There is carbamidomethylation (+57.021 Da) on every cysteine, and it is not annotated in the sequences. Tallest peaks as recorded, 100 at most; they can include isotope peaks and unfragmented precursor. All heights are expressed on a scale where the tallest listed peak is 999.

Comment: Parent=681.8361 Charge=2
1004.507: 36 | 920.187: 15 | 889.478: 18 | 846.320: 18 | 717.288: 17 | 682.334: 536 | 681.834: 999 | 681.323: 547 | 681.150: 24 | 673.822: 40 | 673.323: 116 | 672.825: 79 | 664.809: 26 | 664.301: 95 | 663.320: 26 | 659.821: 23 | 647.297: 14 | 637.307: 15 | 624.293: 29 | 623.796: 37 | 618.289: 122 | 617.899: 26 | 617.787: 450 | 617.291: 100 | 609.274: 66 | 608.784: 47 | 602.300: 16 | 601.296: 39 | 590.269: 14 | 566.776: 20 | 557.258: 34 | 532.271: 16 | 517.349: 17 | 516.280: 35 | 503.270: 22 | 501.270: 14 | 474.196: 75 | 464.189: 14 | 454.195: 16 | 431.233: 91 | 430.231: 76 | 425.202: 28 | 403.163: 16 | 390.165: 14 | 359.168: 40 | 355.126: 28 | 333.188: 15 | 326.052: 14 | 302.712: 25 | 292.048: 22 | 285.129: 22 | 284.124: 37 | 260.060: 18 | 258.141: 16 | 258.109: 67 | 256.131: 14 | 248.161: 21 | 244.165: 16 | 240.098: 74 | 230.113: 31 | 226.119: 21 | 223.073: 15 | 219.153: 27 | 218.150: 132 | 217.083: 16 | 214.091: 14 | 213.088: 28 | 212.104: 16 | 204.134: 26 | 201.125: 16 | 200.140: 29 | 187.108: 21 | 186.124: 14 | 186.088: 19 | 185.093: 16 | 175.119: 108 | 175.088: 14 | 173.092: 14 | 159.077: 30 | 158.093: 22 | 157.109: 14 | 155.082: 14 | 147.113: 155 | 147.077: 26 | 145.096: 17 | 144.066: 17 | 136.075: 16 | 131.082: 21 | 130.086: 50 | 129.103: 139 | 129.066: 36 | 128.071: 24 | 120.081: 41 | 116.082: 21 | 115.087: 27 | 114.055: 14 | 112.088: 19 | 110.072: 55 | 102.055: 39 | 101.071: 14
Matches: {"RSDDNEETLRK": 0.95}
Calculated monoisotopic mass: 1361.6535 Da | Bond coverage: 5 of 10 | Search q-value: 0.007 | Protein match: Adenylate kinase (let-754, P34346) | Position in protein: 186-196 | Precursor neutral mass: 1361.658 Da
Explained peaks: 681.834: precursor^2+; 682.334: precursor^2+ isotope; 147.113: y1; 129.103: y1-H2O; 673.323: precursor-NH3^2+; 672.825: precursor-H2O^2+; 474.196: b4; 130.086: y1-NH3; 608.784: b10^2+; 359.168: b3; 673.822: precursor-NH3^2+ isotope; 102.055: immonium E; 1004.507: y8; 112.088: immonium R-NH3; 846.320: b7; 889.478: y7; 717.288: b6; 517.349: y4

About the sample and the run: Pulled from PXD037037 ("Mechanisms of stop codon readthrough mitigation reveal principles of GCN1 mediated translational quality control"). Species listed for the study: Caenorhabditis elegans and Homo sapiens. Enzyme: trypsin. Mass spectrometer: Q Exactive HF. Fragmentation method: HCD.